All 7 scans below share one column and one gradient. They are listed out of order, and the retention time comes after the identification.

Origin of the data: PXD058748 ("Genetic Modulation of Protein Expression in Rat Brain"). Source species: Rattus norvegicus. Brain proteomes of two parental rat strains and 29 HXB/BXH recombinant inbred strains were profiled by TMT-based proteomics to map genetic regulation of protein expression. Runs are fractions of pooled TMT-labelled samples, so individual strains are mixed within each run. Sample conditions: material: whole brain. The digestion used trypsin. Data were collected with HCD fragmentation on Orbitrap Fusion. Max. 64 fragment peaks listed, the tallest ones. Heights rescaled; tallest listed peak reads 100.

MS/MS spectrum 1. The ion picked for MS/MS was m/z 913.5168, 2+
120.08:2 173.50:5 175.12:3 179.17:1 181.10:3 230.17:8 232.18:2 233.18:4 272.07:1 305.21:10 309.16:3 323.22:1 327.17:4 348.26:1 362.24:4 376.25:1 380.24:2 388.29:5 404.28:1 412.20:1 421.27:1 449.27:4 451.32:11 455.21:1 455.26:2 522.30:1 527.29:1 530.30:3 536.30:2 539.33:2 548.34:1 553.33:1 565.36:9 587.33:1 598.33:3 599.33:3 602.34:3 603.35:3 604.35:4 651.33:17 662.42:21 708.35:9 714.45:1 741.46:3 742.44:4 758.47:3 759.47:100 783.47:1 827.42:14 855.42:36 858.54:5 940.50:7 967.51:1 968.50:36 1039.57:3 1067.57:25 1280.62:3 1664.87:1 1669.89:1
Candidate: (tmtpro)-GSSDGFIVPPNK(tmtpro) [0.99]
Annotation:
imm. F	120.08
cleaved tag	305.21
internal PPN	309.16
b1	362.24
a2	421.27
b2	449.27
y1	451.32
b3	536.30
y2-NH3	548.34
y2	565.36
b4	651.33
y3	662.42
b5	708.35
y4-H2O	741.46
y4-NH3	742.44
y4	759.47
a6	827.42
b6	855.42
y5	858.54
a7	940.50
b7	968.50
a8	1039.57
b8	1067.57
Eluted at 56.6 min

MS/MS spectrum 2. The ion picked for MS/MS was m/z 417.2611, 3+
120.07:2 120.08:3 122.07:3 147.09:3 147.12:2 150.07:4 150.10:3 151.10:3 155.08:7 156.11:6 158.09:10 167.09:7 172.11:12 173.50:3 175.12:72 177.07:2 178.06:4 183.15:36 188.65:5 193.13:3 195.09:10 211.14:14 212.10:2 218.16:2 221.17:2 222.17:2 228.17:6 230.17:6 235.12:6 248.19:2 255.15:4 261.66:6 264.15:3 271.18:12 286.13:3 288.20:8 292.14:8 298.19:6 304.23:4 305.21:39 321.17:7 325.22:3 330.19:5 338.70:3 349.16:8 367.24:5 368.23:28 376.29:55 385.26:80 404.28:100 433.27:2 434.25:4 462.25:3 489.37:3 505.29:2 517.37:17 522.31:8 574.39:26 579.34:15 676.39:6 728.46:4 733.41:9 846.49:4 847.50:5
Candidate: (tmtpro)-VIGPGHPIR [0.99]
Annotation:
internal GP	155.08
y1-NH3	158.09
internal GH-CO	167.09
y1	175.12
internal PI-CO	183.15
y3(2+)	193.13
internal GH	195.09
internal PI	211.14
internal GPG	212.10
internal HP	235.12
y4(2+)	261.66
y2-NH3	271.18
y2	288.20
internal PGH	292.14
cleaved tag	305.21
y6(2+)	338.70
internal GPGH	349.16
y3-H2O	367.24
y3-NH3	368.23
a1	376.29
y3	385.26
b1	404.28
a2	489.37
y4-NH3	505.29
b2	517.37
y4	522.31
b3	574.39
y5	579.34
y6	676.39
b5	728.46
y7	733.41
y8	846.49
Eluted at 23.5 min

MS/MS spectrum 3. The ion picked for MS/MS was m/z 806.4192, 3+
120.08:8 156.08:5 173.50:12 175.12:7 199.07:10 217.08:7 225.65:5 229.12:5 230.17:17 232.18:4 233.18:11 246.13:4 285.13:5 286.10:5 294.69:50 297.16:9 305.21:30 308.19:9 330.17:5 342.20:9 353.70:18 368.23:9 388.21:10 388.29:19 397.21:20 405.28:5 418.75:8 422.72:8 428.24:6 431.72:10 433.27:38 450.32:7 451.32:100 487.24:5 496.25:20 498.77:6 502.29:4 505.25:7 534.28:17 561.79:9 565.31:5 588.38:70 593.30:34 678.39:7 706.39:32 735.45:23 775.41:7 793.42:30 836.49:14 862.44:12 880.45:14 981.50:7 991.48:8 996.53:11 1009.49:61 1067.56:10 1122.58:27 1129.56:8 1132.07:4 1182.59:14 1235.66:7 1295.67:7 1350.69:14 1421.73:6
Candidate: (tmtpro)-QC(cam)LSSELLDAC(cam)TFHK(tmtpro) [0.99]
Annotation:
imm. F	120.08
internal SE-H2O	199.07
internal SE	217.08
internal LD	229.12
internal FH	285.13
y2(2+)	294.69
cleaved tag	305.21
internal SEL	330.17
internal LLD	342.20
y3(2+)	368.23
a1	405.28
y4(2+)	418.75
b1	433.27
y1	451.32
y5(2+)	498.77
y6(2+)	534.28
a2	565.31
y2	588.38
b2	593.30
a3	678.39
b3	706.39
y3	735.45
b4-H2O	775.41
b4	793.42
y4	836.49
b5-H2O	862.44
b5	880.45
a6	981.50
b6-H2O	991.48
y5	996.53
b6	1009.49
y6	1067.56
b7	1122.58
y7	1182.59
b8	1235.66
y8	1295.67
b9	1350.69
b10	1421.73
Eluted at 77.4 min

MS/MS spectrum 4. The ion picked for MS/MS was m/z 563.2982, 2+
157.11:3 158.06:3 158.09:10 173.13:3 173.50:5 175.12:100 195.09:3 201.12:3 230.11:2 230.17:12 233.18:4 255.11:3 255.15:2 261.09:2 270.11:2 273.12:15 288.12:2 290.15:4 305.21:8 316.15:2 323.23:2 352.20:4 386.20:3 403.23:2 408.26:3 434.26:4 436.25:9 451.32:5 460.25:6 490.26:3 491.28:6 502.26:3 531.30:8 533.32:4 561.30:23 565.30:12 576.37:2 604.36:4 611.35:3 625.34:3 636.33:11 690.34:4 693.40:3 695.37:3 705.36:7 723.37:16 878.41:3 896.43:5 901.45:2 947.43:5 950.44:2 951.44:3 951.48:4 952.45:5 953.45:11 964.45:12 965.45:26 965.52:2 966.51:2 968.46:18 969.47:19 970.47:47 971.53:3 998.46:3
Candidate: (tmtpro)-MEASIDR [0.99]
Annotation:
y1-H2O	157.11
y1-NH3	158.09
internal SI-CO	173.13
y1	175.12
internal SI	201.12
internal EAS-H2O	270.11
y2-NH3	273.12
internal EAS	288.12
y2	290.15
cleaved tag	305.21
internal SID	316.15
y3-NH3	386.20
y3	403.23
a1	408.26
b1	436.25
y4	490.26
y5	561.30
b2	565.30
b3	636.33
y6	690.34
a4	695.37
b4-H2O	705.36
b4	723.37
b6	951.48
Eluted at 23.1 min

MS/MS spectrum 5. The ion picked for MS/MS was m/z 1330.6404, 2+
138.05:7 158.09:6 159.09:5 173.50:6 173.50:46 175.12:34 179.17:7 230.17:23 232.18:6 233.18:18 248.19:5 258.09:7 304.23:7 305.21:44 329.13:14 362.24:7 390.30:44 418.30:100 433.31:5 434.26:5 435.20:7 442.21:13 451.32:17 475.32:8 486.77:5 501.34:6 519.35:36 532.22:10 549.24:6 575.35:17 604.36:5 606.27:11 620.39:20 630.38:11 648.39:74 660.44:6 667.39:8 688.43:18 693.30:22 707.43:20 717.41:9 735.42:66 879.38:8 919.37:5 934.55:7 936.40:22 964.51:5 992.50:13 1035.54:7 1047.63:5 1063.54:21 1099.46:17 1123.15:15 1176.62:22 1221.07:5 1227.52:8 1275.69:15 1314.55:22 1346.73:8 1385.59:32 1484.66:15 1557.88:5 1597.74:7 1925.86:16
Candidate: (tmtpro)-LTESPC(cam)ALVASQYGWSGNMER [0.99]
Annotation:
y1-NH3	158.09
imm. W	159.09
y1	175.12
internal PC(cam)	258.09
cleaved tag	305.21
internal PC(cam)A	329.13
a1	390.30
b1	418.30
y3	435.20
internal PC(cam)AL	442.21
b2-H2O	501.34
b2	519.35
y4-NH3	532.22
y4	549.24
y5	606.27
a3	620.39
b3-H2O	630.38
b3	648.39
y6	693.30
a4	707.43
b4-H2O	717.41
b4	735.42
y7	879.38
y8-NH3	919.37
y8	936.40
a6	964.51
b6	992.50
a7	1035.54
b7	1063.54
y9	1099.46
b8	1176.62
y10	1227.52
b9	1275.69
y11	1314.55
b10	1346.73
y12	1385.59
y13	1484.66
y14	1597.74
y17	1925.86
Eluted at 88.0 min

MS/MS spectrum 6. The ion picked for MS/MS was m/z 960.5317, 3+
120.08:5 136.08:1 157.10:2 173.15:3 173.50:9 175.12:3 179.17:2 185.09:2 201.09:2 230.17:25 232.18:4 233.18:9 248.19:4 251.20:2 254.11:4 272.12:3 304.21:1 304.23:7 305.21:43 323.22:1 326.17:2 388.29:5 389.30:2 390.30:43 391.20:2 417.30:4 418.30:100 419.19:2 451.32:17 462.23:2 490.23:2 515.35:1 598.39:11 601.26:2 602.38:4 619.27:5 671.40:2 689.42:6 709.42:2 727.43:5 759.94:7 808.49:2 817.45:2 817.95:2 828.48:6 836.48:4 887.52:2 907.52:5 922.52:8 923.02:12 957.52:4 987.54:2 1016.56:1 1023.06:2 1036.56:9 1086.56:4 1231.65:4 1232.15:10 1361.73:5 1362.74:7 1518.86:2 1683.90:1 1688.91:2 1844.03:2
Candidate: (tmtpro)-LPSSFAEPLDK(tmtpro)EETEFK(tmtpro) [0.99]
Annotation:
imm. F	120.08
internal PS-CO	157.10
internal PS	185.09
internal AE	201.09
internal PSS-H2O	254.11
internal PSS	272.12
cleaved tag	305.21
internal PLD	326.17
a1	390.30
b1	418.30
internal PSSF	419.19
y1	451.32
internal PSSFA	490.23
b2	515.35
y2	598.39
b3	602.38
internal PSSFAE	619.27
b4-H2O	671.40
b4	689.42
y3-H2O	709.42
y3	727.43
y7(2+)	759.94
a5	808.49
y8(2+)	817.45
y8(2+) M+1	817.95
y4	828.48
b5	836.48
internal PLDK(tmtpro)E	887.52
b6	907.52
y10(2+)	922.52
y10(2+) M+1	923.02
y5	957.52
internal PLDK(tmtpro)EE	1016.56
b7	1036.56
y6	1086.56
y16(2+)	1231.65
y16(2+) M+1	1232.15
b10	1361.73
b10 M+1	1362.74
y7	1518.86
y10	1844.03
Eluted at 89.0 min

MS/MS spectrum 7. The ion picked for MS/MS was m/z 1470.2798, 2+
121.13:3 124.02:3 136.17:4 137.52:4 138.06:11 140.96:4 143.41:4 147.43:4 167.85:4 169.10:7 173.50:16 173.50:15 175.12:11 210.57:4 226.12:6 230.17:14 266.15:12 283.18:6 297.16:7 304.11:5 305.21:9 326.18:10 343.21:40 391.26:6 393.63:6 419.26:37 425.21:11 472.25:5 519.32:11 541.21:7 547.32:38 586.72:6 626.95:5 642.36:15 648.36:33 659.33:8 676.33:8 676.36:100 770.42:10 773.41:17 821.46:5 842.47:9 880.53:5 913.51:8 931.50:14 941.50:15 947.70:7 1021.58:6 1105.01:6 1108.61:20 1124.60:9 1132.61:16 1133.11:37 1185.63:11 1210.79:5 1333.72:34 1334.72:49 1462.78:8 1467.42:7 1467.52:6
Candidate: (tmtpro)-NQEPPAPAQQLQPQPAAVQGLEPAR [0.99]
Annotation:
internal PA	169.10
y1	175.12
internal QP	226.12
internal PPA	266.15
internal PAQ	297.16
cleaved tag	305.21
y3-NH3	326.18
y3	343.21
a1	391.26
b1	419.26
internal PAQQ	425.21
y4	472.25
a2	519.32
b2	547.32
y6	642.36
a3	648.36
b3-NH3	659.33
b3	676.36
y7	770.42
b4	773.41
a6	913.51
b6	941.50
y11	1108.61
y22(2+)	1132.61
y22(2+) M+1	1133.11
y13	1333.72
y13 M+1	1334.72
Eluted at 58.4 min